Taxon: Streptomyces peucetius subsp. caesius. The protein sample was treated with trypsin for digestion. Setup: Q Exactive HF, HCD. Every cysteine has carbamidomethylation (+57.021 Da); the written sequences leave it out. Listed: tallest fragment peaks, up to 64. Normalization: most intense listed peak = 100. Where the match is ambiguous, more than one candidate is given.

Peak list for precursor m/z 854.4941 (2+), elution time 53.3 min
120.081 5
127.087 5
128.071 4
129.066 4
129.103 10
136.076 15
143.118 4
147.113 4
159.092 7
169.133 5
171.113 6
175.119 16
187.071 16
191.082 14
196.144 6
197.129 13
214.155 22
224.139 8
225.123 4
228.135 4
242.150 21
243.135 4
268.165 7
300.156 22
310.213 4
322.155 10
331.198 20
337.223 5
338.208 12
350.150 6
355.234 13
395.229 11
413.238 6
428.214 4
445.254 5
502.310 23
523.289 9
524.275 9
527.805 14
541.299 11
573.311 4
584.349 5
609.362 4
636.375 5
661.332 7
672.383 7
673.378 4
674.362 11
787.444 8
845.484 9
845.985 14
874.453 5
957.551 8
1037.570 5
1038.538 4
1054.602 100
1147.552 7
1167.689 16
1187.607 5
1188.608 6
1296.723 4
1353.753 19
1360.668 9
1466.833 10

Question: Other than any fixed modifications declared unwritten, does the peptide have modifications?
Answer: No, nothing to report.

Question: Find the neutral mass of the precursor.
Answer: Using (m/z − 1.00728) × 2, the mass is 1706.974 Da.

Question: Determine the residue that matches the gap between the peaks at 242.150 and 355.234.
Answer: The difference is 113.084, which corresponds to leucine or isoleucine (L/I), residue mass 113.084.

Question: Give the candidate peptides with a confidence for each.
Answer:
1. QLLGELPGLIGDKAQR (prob. 0.99)

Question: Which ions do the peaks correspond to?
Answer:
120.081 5 none
127.087 5 none
128.071 4 none
129.066 4 none
129.103 10 none
136.076 15 none
143.118 4 internal LG-28
147.113 4 none
159.092 7 none
169.133 5 none
171.113 6 internal LG
175.119 16 y1
187.071 16 internal GE
191.082 14 none
196.144 6 none
197.129 13 none
214.155 22 a2
224.139 8 b2-18
225.123 4 b2-17
228.135 4 none
242.150 21 b2
243.135 4 internal EL
268.165 7 internal LPG
300.156 22 internal LGE
310.213 4 none
322.155 10 none
331.198 20 none
337.223 5 b3-18
338.208 12 b3-17
350.150 6 none
355.234 13 b3
395.229 11 b4-17
413.238 6 internal LLGE
428.214 4 none
445.254 5 none
502.310 23 y4
523.289 9 b5-18
524.275 9 b5-17
527.805 14 y10^2
541.299 11 b5
573.311 4 none
584.349 5 y11^2
609.362 4 none
636.375 5 b6-18
661.332 7 none
672.383 7 none
673.378 4 none
674.362 11 y6
787.444 8 y7
845.484 9 p-18^2
845.985 14 p-17^2
874.453 5 none
957.551 8 y9
1037.570 5 y10-17
1038.538 4 none
1054.602 100 y10
1147.552 7 none
1167.689 16 y11
1187.607 5 none
1188.608 6 none
1296.723 4 y12
1353.753 19 y13
1360.668 9 none
1466.833 10 y14
Likely co-fragmented peptide: YWGGVCLNVGCIPSK (2+, m/z 855.41): y1 147.113, y3 331.198, b2 350.150, y6 661.332, y8 874.453, y13 1360.668